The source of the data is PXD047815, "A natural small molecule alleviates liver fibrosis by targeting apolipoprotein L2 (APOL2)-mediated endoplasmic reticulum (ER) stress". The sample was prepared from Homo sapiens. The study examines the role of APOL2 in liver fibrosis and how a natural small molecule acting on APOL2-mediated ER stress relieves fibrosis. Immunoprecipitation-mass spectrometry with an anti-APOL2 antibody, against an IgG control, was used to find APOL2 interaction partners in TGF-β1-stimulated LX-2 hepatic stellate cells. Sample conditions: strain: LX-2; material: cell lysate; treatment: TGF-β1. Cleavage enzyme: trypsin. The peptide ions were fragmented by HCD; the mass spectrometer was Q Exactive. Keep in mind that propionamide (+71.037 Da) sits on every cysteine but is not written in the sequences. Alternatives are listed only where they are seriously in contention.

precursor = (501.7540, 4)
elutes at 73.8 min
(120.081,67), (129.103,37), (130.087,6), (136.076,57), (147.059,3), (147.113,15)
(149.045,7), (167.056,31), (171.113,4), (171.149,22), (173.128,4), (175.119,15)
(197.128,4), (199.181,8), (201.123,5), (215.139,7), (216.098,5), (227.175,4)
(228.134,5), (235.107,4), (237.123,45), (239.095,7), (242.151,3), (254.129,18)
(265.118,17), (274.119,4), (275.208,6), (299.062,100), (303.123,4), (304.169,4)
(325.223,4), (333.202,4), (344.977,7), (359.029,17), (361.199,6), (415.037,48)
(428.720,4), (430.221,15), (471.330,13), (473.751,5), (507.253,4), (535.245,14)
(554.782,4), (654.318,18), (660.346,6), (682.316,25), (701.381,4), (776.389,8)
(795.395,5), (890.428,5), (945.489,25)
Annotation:
* 147.113 = y1+ +K
* 275.208 = y2+ +K
* 471.330 = y4+ +PV
* 945.489 = y8+
* 554.782 = y9++ +Y
* 361.199 = b3+ +RGF
* 535.245 = b4+ +C
* 682.316 = b5+ +F
* 795.395 = b6+ +I
* 129.103 = y1-H2O+
* 130.087 = y1-NH3+
* 333.202 = a3+
* 507.253 = a4+
* 654.318 = a5+
* 325.223 = internal PVK
* 120.081 = immonium F
* 136.076 = immonium Y
Peptide matches:
#1 RGFCFITYTDEEPVKK [very strong]
Chemical formula: C91H138N22O27S
Calculated mass: 2002.9822 Da
Bond coverage: 9 of 15
Organism: Homo sapiens